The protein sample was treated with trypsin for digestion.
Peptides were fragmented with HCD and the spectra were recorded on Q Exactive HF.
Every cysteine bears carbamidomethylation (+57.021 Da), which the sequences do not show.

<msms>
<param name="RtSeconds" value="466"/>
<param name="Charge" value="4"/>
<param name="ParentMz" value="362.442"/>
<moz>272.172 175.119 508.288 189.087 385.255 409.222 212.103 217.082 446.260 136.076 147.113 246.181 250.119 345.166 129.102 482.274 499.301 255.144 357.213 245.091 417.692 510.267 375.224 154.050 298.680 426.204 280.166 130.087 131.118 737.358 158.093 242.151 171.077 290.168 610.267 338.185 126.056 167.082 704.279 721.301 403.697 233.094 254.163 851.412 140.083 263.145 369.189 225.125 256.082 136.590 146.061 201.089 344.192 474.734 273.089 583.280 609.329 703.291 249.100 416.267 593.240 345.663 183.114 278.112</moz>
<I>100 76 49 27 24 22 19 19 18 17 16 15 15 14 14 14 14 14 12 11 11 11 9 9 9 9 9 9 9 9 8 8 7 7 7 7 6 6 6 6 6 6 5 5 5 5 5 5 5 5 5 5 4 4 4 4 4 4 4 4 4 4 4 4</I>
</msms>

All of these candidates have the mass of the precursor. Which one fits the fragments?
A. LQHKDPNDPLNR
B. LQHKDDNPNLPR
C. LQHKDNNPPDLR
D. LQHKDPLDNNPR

Answer: B
Matched b and y fragment ions: 4 for A, 12 for B, 2 for C and 4 for D.

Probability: 99%
Marked peaks: 175.119 -> y1 | 272.172 -> y2 | 136.590 -> y2^2 | 385.255 -> y3 | 499.301 -> y4 | 298.680 -> y5^2 | 242.151 -> b2 | 737.358 -> b6 | 369.189 -> b6^2 | 851.412 -> b7 | 426.204 -> b7^2 | 474.734 -> b8^2 | 158.093 -> y1-17 | 254.163 -> y2-18 | 255.144 -> y2-17 | 482.274 -> y4-17 | 290.168 -> y5-17^2 | 225.125 -> b2-17 | 417.692 -> b7-17^2 | 212.103 -> int(NP)